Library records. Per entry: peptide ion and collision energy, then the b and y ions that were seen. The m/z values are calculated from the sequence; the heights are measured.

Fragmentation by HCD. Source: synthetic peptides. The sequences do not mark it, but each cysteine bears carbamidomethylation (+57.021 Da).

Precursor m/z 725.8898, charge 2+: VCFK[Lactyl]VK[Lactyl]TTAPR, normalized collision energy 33
- mz = 175.12; rel = 9; assignment = y1
- mz = 272.17; rel = 28; assignment = y2
- mz = 343.21; rel = 15; assignment = y3
- mz = 422.75; rel = 1; assignment = y7^2
- mz = 444.26; rel = 16; assignment = y4
- mz = 522.81; rel = 5; assignment = y8^2
- mz = 545.30; rel = 42; assignment = y5
- mz = 596.34; rel = 4; assignment = y9^2
- mz = 745.42; rel = 91; assignment = y6
- mz = 844.49; rel = 100; assignment = y7
- mz = 1044.60; rel = 62; assignment = y8
- mz = 1191.67; rel = 100; assignment = y9

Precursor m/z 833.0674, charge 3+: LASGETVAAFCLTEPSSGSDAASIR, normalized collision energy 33
- mz = 175.12; rel = 8; assignment = y1
- mz = 185.13; rel = 5; assignment = b2
- mz = 272.16; rel = 2; assignment = b3
- mz = 288.20; rel = 2; assignment = y2
- mz = 329.18; rel = 1; assignment = b4
- mz = 375.24; rel = 3; assignment = y3
- mz = 446.27; rel = 4; assignment = y4
- mz = 458.22; rel = 2; assignment = b5
- mz = 517.31; rel = 14; assignment = y5
- mz = 524.26; rel = 19; assignment = y11^2
- mz = 559.27; rel = 1; assignment = b6
- mz = 632.34; rel = 4; assignment = y6
- mz = 658.34; rel = 4; assignment = b7
- mz = 719.37; rel = 5; assignment = y7
- mz = 729.38; rel = 5; assignment = b8
- mz = 776.39; rel = 14; assignment = y8
- mz = 800.41; rel = 9; assignment = b9
- mz = 863.42; rel = 18; assignment = y9
- mz = 947.48; rel = 4; assignment = b10
- mz = 950.45; rel = 19; assignment = y10
- mz = 1047.51; rel = 100; assignment = y11
- mz = 1107.51; rel = 2; assignment = b11
- mz = 1176.55; rel = 9; assignment = y12
- mz = 1220.60; rel = 1; assignment = b12
- mz = 1277.60; rel = 10; assignment = y13
- mz = 1390.68; rel = 2; assignment = y14
- mz = 1550.71; rel = 1; assignment = y15

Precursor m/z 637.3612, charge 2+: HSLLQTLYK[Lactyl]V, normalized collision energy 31
- mz = 118.09; rel = 18; assignment = y1
- mz = 225.10; rel = 17; assignment = b2
- mz = 290.17; rel = 8; assignment = b5^2
- mz = 318.20; rel = 100; assignment = y2
- mz = 338.18; rel = 16; assignment = b3
- mz = 340.69; rel = 7; assignment = b6^2
- mz = 397.23; rel = 3; assignment = b7^2
- mz = 451.27; rel = 18; assignment = b4
- mz = 478.76; rel = 1; assignment = b8^2
- mz = 481.27; rel = 16; assignment = y3
- mz = 578.82; rel = 1; assignment = b9^2
- mz = 579.32; rel = 26; assignment = b5
- mz = 594.35; rel = 1; assignment = y4
- mz = 680.37; rel = 28; assignment = b6
- mz = 695.40; rel = 1; assignment = y5
- mz = 793.46; rel = 50; assignment = b7
- mz = 823.46; rel = 1; assignment = y6
- mz = 956.52; rel = 62; assignment = b8
- mz = 1156.64; rel = 6; assignment = b9

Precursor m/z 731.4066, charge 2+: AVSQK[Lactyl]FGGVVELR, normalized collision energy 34
- mz = 171.11; rel = 19; assignment = b2
- mz = 175.12; rel = 16; assignment = y1
- mz = 258.14; rel = 7; assignment = b3
- mz = 288.20; rel = 20; assignment = y2
- mz = 367.20; rel = 2; assignment = b6^2
- mz = 386.20; rel = 4; assignment = b4
- mz = 417.25; rel = 9; assignment = y3
- mz = 516.31; rel = 9; assignment = y4
- mz = 538.81; rel = 3; assignment = y9^2
- mz = 586.32; rel = 6; assignment = b5
- mz = 615.38; rel = 3; assignment = y5
- mz = 646.35; rel = 1; assignment = y11^2
- mz = 672.40; rel = 13; assignment = y6
- mz = 729.43; rel = 71; assignment = y7
- mz = 790.41; rel = 2; assignment = b7
- mz = 876.49; rel = 100; assignment = y8
- mz = 1076.61; rel = 49; assignment = y9
- mz = 1204.67; rel = 8; assignment = y10
- mz = 1291.70; rel = 22; assignment = y11

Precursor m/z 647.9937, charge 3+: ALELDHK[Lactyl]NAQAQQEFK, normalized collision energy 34
- mz = 147.11; rel = 51; assignment = y1
- mz = 185.13; rel = 78; assignment = b2
- mz = 294.18; rel = 54; assignment = y2
- mz = 314.17; rel = 16; assignment = b3
- mz = 423.22; rel = 17; assignment = y3
- mz = 497.25; rel = 11; assignment = b8^2
- mz = 532.77; rel = 16; assignment = b9^2
- mz = 551.28; rel = 27; assignment = y4
- mz = 679.34; rel = 29; assignment = y5
- mz = 700.85; rel = 13; assignment = y11^2
- mz = 750.38; rel = 100; assignment = y6
- mz = 758.36; rel = 13; assignment = y12^2
- mz = 814.90; rel = 19; assignment = y13^2
- mz = 878.44; rel = 25; assignment = y7
- mz = 879.43; rel = 55; assignment = y14^2
- mz = 935.97; rel = 11; assignment = y15^2
- mz = 949.47; rel = 24; assignment = y8
- mz = 993.50; rel = 24; assignment = b8
- mz = 1063.52; rel = 42; assignment = y9
- mz = 1064.54; rel = 33; assignment = b9
- mz = 1263.63; rel = 22; assignment = y10

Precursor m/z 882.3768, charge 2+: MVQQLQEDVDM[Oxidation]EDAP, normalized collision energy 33
- mz = 116.07; rel = 100; assignment = y1
- mz = 187.11; rel = 38; assignment = y2
- mz = 231.12; rel = 10; assignment = b2
- mz = 359.17; rel = 21; assignment = b3
- mz = 487.23; rel = 34; assignment = b4
- mz = 600.32; rel = 39; assignment = b5
- mz = 728.38; rel = 12; assignment = b6
- mz = 857.42; rel = 10; assignment = b7
- mz = 972.45; rel = 25; assignment = b8
- mz = 1071.51; rel = 17; assignment = b9
- mz = 1186.54; rel = 12; assignment = b10

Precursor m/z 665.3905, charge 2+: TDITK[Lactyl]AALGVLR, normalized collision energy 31
- mz = 175.12; rel = 14; assignment = y1
- mz = 217.08; rel = 38; assignment = b2
- mz = 288.20; rel = 16; assignment = y2
- mz = 330.17; rel = 19; assignment = b3
- mz = 387.27; rel = 5; assignment = y3
- mz = 431.21; rel = 15; assignment = b4
- mz = 444.29; rel = 36; assignment = y4
- mz = 450.29; rel = 8; assignment = y8^2
- mz = 500.81; rel = 9; assignment = y9^2
- mz = 557.38; rel = 28; assignment = y5
- mz = 578.33; rel = 1; assignment = b11^2
- mz = 614.87; rel = 1; assignment = y11^2
- mz = 628.41; rel = 54; assignment = y6
- mz = 631.33; rel = 4; assignment = b5
- mz = 699.45; rel = 100; assignment = y7
- mz = 702.37; rel = 4; assignment = b6
- mz = 773.40; rel = 4; assignment = b7
- mz = 886.49; rel = 1; assignment = b8
- mz = 899.57; rel = 46; assignment = y8
- mz = 943.51; rel = 1; assignment = b9
- mz = 1000.61; rel = 58; assignment = y9
- mz = 1042.58; rel = 1; assignment = b10
- mz = 1113.70; rel = 7; assignment = y10
- mz = 1228.73; rel = 1; assignment = y11

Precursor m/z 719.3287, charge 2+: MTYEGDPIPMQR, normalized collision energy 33
- mz = 175.12; rel = 10; assignment = y1
- mz = 233.10; rel = 9; assignment = b2
- mz = 303.18; rel = 3; assignment = y2
- mz = 371.21; rel = 1; assignment = y6^2
- mz = 396.16; rel = 3; assignment = b3
- mz = 434.22; rel = 2; assignment = y3
- mz = 525.20; rel = 2; assignment = b4
- mz = 531.27; rel = 44; assignment = y4
- mz = 582.22; rel = 1; assignment = b5
- mz = 644.35; rel = 2; assignment = y5
- mz = 697.25; rel = 2; assignment = b6
- mz = 741.41; rel = 100; assignment = y6
- mz = 856.43; rel = 5; assignment = y7
- mz = 907.39; rel = 1; assignment = b8
- mz = 913.46; rel = 22; assignment = y8
- mz = 1042.50; rel = 15; assignment = y9
- mz = 1205.56; rel = 12; assignment = y10
- mz = 1306.61; rel = 3; assignment = y11

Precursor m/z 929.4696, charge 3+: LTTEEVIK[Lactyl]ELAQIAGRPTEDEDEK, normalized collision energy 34
- mz = 147.11; rel = 28; assignment = y1
- mz = 215.14; rel = 27; assignment = b2
- mz = 276.16; rel = 54; assignment = y2
- mz = 445.23; rel = 6; assignment = b4
- mz = 520.22; rel = 18; assignment = y4
- mz = 574.27; rel = 17; assignment = b5
- mz = 588.26; rel = 10; assignment = y10^2
- mz = 623.78; rel = 10; assignment = y11^2
- mz = 635.25; rel = 13; assignment = y5
- mz = 673.34; rel = 15; assignment = b6
- mz = 680.32; rel = 10; assignment = y12^2
- mz = 744.35; rel = 12; assignment = y13^2
- mz = 764.29; rel = 6; assignment = y6
- mz = 779.87; rel = 26; assignment = y14^2
- mz = 786.42; rel = 5; assignment = b7
- mz = 836.41; rel = 39; assignment = y15^2
- mz = 900.93; rel = 45; assignment = y16^2
- mz = 962.39; rel = 37; assignment = y8
- mz = 1000.99; rel = 100; assignment = y17^2
- mz = 1057.53; rel = 83; assignment = y18^2
- mz = 1107.07; rel = 34; assignment = y19^2
- mz = 1171.59; rel = 16; assignment = y20^2
- mz = 1175.52; rel = 37; assignment = y10
- mz = 1236.11; rel = 12; assignment = y21^2
- mz = 1246.55; rel = 55; assignment = y11
- mz = 1286.63; rel = 8; assignment = y22^2
- mz = 1359.64; rel = 33; assignment = y12
- mz = 1487.70; rel = 17; assignment = y13
- mz = 1558.73; rel = 28; assignment = y14
- mz = 1671.82; rel = 16; assignment = y15
- mz = 1800.86; rel = 15; assignment = y16

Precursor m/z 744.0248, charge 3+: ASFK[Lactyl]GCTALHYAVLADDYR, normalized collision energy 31
- mz = 159.08; rel = 13; assignment = b2
- mz = 175.12; rel = 92; assignment = y1
- mz = 306.14; rel = 2; assignment = b3
- mz = 338.18; rel = 100; assignment = y2
- mz = 376.68; rel = 5; assignment = y6^2
- mz = 453.21; rel = 7; assignment = y3
- mz = 506.26; rel = 15; assignment = b4
- mz = 543.27; rel = 12; assignment = y9^2
- mz = 563.28; rel = 2; assignment = b5
- mz = 568.24; rel = 1; assignment = y4
- mz = 611.80; rel = 11; assignment = y10^2
- mz = 639.27; rel = 14; assignment = y5
- mz = 723.31; rel = 1; assignment = b6
- mz = 752.36; rel = 22; assignment = y6
- mz = 754.38; rel = 3; assignment = y13^2
- mz = 834.40; rel = 5; assignment = y14^2
- mz = 851.43; rel = 15; assignment = y7
- mz = 862.91; rel = 5; assignment = y15^2
- mz = 922.46; rel = 34; assignment = y8
- mz = 946.95; rel = 1; assignment = b17^2
- mz = 962.96; rel = 5; assignment = y16^2
- mz = 1085.53; rel = 35; assignment = y9
- mz = 1222.59; rel = 32; assignment = y10
- mz = 1507.75; rel = 2; assignment = y13